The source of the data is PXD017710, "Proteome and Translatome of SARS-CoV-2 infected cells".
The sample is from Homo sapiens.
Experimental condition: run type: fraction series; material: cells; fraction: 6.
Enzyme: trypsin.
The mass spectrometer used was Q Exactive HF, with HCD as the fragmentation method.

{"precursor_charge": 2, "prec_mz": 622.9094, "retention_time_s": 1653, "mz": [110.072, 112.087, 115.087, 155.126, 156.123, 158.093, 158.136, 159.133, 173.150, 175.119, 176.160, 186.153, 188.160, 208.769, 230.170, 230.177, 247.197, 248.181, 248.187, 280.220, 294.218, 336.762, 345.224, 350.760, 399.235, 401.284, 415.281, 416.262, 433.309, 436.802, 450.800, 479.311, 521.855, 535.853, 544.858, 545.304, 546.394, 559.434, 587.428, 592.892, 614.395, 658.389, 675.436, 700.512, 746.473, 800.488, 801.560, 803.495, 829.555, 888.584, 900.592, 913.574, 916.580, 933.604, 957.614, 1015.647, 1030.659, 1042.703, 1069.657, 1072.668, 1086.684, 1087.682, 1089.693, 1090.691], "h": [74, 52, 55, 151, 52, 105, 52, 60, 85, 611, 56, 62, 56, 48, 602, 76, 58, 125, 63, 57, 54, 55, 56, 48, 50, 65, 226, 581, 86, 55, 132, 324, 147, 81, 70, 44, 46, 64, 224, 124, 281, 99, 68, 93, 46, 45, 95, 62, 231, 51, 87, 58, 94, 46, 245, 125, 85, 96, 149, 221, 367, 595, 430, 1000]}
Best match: (+229.16)-K(+229.16)LEAGIR (0.99)
Mods: a TMT 6/10/11-plex tag on the N-terminus and a TMT 6/10/11-plex tag on K1; Formula: C50[13C]8H103N13[15N]2O14; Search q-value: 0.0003; Protein match: ATP-dependent RNA helicase A (DHX9, Q08211); Residues whose order the peaks leave open: none
Assigned peaks: R-NH3 immonium at 112.087, y1-NH3+ at 158.093, y1+ at 175.119, tag ion at 230.170, y3+ at 345.224, y4-NH3+ at 399.235, y4+ at 416.262, b4++ at 450.800, b5++ at 479.311, b6++ at 535.853, y5+ at 545.304, a1+ at 559.434, b1+ at 587.428, precursor-NH3++ at 614.395, y6+ at 658.389, b2+ at 700.512, a3+ at 801.560, b3+ at 829.555, b4+ at 900.592, b5+ at 957.614